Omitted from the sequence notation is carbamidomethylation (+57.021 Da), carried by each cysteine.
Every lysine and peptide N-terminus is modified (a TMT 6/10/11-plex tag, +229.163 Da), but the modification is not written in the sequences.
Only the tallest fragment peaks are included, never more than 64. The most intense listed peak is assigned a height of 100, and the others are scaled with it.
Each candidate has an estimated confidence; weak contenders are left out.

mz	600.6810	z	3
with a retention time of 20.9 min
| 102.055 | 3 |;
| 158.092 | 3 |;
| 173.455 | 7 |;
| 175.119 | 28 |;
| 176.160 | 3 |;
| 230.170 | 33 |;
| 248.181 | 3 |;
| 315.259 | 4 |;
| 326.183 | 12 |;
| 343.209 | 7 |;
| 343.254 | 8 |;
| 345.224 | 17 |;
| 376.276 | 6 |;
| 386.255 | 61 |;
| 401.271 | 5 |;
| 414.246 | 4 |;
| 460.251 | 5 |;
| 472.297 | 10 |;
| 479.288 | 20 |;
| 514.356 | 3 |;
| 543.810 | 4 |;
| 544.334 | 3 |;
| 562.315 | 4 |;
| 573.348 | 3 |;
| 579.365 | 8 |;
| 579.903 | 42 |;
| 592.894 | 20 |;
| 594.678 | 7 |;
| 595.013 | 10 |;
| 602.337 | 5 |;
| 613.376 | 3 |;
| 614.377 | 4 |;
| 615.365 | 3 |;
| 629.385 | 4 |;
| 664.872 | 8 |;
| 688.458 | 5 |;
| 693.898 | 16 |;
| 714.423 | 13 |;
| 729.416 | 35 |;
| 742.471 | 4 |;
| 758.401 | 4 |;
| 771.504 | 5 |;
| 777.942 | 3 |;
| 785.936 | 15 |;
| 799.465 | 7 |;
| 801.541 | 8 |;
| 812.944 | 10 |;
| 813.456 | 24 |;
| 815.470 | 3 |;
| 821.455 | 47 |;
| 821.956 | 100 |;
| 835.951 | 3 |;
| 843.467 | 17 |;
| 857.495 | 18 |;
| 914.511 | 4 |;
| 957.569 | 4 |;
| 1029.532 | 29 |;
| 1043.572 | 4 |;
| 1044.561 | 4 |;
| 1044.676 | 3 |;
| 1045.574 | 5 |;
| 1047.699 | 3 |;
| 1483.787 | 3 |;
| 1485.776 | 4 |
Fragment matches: y1 +R at 175.119, y3 +PA at 343.209, y4 +A at 414.246, y5 +K at 771.504, y5++ at 386.255, y7 +AD at 957.569, y7++ at 479.288, y8++ +E at 543.810, y10++ +EI at 664.872, b1 +L at 343.254, b2 +E at 472.297, b4 +EI at 714.423, b5 +E at 843.467, b6 +A at 914.511, b7 +D at 1029.532, b8++ +K at 693.898, b9++ +A at 729.416, b10++ +P at 777.942, b11++ +A at 813.456, y1-NH3 at 158.092, y3-NH3 at 326.183, a1 at 315.259, a3 at 573.348, a5 at 815.470, precursor-H2O+++ at 594.678, internal ADKA at 615.365, imm E at 102.055, intact tag at 230.170, precursor-H2O+++ 13C at 595.013
First choice: LEEIEADKAPAR
Match confidence: very high
Close rivals: none close
Modifications: only the fixed ones | Chemical formula: C73[13C]8H136N18[15N]2O25 | Calculated mass: 1799.0195 Da | Share of listed intensity explained: 49% | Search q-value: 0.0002 | Source protein: ATP-binding cassette sub-family F member 3 (ABCF3, Q9NUQ8) | Protein's organism: Homo sapiens | Measured neutral mass: 1799.021 Da | Residues the ladder does not order: E3-I4

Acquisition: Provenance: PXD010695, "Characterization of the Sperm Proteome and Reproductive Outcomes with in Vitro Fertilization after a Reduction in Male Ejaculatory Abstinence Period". The specimen is from Homo sapiens. Recorded for this sample: material: sperm from semen; clinical group: normal. The enzyme used for digestion was trypsin. The instrument was Orbitrap Fusion, and the fragmentation method was HCD.